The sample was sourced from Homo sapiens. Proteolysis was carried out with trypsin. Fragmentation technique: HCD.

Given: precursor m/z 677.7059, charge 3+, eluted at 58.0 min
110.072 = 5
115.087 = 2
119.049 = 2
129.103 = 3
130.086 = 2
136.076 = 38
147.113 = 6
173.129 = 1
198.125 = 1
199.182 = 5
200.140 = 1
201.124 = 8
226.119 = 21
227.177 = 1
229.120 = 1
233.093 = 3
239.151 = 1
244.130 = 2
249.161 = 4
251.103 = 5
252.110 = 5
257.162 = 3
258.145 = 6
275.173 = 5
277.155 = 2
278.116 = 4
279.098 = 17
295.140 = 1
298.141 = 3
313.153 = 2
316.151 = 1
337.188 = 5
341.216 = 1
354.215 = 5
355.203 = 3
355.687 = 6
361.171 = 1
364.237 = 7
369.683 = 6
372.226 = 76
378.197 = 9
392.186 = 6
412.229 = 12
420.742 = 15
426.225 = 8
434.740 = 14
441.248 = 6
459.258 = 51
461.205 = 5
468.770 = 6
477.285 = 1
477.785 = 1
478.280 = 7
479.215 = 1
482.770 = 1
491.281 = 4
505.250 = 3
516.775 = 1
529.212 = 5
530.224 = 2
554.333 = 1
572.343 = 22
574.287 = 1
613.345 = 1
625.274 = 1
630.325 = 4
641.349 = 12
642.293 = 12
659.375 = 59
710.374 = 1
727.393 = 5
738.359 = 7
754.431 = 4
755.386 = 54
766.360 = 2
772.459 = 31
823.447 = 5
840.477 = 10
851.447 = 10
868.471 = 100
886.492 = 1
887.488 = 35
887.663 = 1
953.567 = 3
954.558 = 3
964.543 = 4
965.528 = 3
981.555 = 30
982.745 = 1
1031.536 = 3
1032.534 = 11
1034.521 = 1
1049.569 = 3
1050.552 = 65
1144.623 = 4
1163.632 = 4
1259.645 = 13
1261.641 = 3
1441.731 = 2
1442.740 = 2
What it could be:
#1 LIHNYNLIYN[Deamidated]LSLSPQK, 0.99
PTMs: deamidation on N10; Molecular formula: C94H147N23O27; Calculated monoisotopic mass: 2030.0837 Da; Mass error: +6.0 ppm; Bonds covered: 15 of 16; Organism: Homo sapiens; Measured neutral mass: 2030.096 Da
Fragment annotation:
m/z 110.072: immonium H
m/z 129.103: y1-H2O+
m/z 130.086: y1-NH3+
m/z 136.076: immonium Y
m/z 147.113: y1+
m/z 173.129: internal LS-CO
m/z 198.125: internal PQ-CO
m/z 199.182: a2+
m/z 201.124: internal LS
m/z 226.119: internal PQ
m/z 227.177: b2+
m/z 229.120: internal N[Deamidated]L
m/z 249.161: internal IY-CO
m/z 251.103: internal YN[Deamidated]-CO
m/z 252.110: internal HN
m/z 257.162: y2-H2O+
m/z 258.145: y2-NH3+
m/z 275.173: y2+
m/z 277.155: internal IY
m/z 278.116: internal NY
m/z 279.098: internal YN[Deamidated]
m/z 295.140: internal SPQ-H2O
m/z 298.141: internal N[Deamidated]LS-H2O
m/z 313.153: internal SPQ
m/z 316.151: internal N[Deamidated]LS
m/z 354.215: y3-H2O+
m/z 355.203: y3-NH3+
m/z 364.237: b3+
m/z 369.683: b6-NH3++
m/z 372.226: y3+
m/z 378.197: b6++
m/z 392.186: internal IYN[Deamidated]
m/z 426.225: b7-NH3++
m/z 434.740: b7++
m/z 441.248: y4-H2O+
m/z 459.258: y4+
m/z 478.280: b4+
m/z 479.215: internal YN[Deamidated]LS
m/z 482.770: b8-NH3++
m/z 491.281: b8++
m/z 516.775: y9-H2O++
m/z 554.333: y5-H2O+
m/z 572.343: y5+
m/z 613.345: a5+
m/z 630.325: b10++
m/z 641.349: b5+
m/z 659.375: y6+
m/z 727.393: a6+
m/z 738.359: b6-NH3+
m/z 755.386: b6+
m/z 772.459: y7+
m/z 840.477: a7+
m/z 851.447: b7-NH3+
m/z 868.471: b7+
m/z 887.488: y8+
m/z 953.567: a8+
m/z 981.555: b8+
m/z 1032.534: y9-H2O+
m/z 1050.552: y9+
m/z 1144.623: b9+
m/z 1163.632: y10+
m/z 1259.645: b10+
m/z 1442.740: b12-NH3+